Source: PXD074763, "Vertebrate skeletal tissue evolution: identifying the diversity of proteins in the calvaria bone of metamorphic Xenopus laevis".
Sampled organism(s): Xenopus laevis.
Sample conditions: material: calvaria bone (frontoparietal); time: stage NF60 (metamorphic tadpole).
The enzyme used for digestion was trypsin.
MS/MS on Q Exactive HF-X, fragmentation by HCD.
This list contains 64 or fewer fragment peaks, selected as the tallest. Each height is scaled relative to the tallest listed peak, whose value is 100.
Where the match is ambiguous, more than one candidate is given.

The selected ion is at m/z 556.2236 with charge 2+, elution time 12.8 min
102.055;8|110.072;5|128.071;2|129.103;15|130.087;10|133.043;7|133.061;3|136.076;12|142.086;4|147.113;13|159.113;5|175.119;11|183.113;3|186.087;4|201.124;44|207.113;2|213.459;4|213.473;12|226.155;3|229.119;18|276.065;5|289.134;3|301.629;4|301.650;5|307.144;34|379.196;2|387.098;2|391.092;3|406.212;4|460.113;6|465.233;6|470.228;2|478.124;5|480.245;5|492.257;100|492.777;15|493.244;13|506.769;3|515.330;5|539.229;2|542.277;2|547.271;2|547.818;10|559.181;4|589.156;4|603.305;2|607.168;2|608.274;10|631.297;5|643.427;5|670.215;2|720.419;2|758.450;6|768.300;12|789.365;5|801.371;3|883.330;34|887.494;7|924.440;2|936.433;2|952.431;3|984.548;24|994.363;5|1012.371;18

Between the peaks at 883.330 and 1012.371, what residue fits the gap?
Delta = 129.041; match: glutamate (E) (residue mass 129.043).

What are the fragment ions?
  102.055 Imm-E
  129.103 y1-H2O
  130.087 y1-NH3
  133.043 Imm-C(cam)
  147.113 y1
  201.124 a2
  229.119 b2
  289.134 y2-H2O
  307.144 y2
  391.092 DC(+57.02)D internal
  406.212 y3
  478.124 DC(+57.02)DS internal
  493.244 y4
  608.274 y5
  768.300 y6
  883.330 y7
  994.363 y8-H2O
  1012.371 y8

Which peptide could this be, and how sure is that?
VEDC(+57.02)DSVC(+57.02)K 99%

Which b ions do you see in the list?
b2.

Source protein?
Tissue factor pathway inhibitor (tfpi2.L, A0A1L8FVT1), residues 193 to 201.